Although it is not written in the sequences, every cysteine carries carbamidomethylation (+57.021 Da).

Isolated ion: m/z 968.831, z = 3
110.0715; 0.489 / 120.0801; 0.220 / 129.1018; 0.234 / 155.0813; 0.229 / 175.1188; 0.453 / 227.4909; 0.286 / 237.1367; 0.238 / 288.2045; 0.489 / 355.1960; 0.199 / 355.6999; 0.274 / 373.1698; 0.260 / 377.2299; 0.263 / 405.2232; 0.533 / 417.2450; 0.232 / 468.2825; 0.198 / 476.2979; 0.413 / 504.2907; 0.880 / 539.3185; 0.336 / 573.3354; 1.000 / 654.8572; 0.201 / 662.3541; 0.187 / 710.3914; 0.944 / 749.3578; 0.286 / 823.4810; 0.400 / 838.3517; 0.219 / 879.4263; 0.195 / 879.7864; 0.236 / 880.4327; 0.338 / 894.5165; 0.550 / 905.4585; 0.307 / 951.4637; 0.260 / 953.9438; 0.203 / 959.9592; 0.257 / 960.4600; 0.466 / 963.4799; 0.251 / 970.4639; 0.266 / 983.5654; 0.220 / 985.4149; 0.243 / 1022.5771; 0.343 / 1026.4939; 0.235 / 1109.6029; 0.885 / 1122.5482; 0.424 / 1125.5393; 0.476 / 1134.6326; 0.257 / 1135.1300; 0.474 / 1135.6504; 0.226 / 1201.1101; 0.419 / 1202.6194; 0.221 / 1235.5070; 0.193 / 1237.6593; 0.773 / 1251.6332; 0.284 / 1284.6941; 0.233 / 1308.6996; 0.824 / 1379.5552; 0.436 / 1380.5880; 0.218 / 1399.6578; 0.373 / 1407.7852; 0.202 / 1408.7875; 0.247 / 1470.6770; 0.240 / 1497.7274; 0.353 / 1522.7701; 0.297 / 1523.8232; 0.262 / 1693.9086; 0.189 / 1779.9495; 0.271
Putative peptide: GPIHVGTGCFVSGLDVAQSQALHGVELR
Confidence: almost certain
Elemental formula: C126H202N38O39S | Calculated monoisotopic mass: 2903.4712 Da | Intensity explained: 62% | Protein match: L-fucose kinase (FCSK, A6QP44) | Residues: 391-418
Ion assignments: 110.0715 is imm(H), 120.0801 is imm(F), 155.0813 is b2, 175.1188 is y1, 237.1367 is HV internal, 288.2045 is y2, 355.6999 is y6²⁺, 373.1698 is SGLD internal, 377.2299 is a4, 405.2232 is b4, 417.2450 is y3, 476.2979 is a5, 504.2907 is b5, 573.3354 is y5, 654.8572 is y12²⁺, 662.3541 is b7, 710.3914 is y6, 749.3578 is b15²⁺, 823.4810 is y7, 879.4263 is b9, 894.5165 is y8, 1022.5771 is y9, 1026.4939 is b10, 1109.6029 is y10, 1125.5393 is b11, 1201.1101 is y23²⁺, 1237.6593 is y11, 1308.6996 is y12, 1407.7852 is y13, 1408.7875 is y13+i, 1497.7274 is b15, 1522.7701 is y14, 1779.9495 is y17

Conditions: Sample source (organism): Bos taurus. Experimental condition: strain: Holstein; material: rumen epithelium. The digest was prepared with trypsin. Fragment spectra were generated by HCD and measured on Q Exactive HF.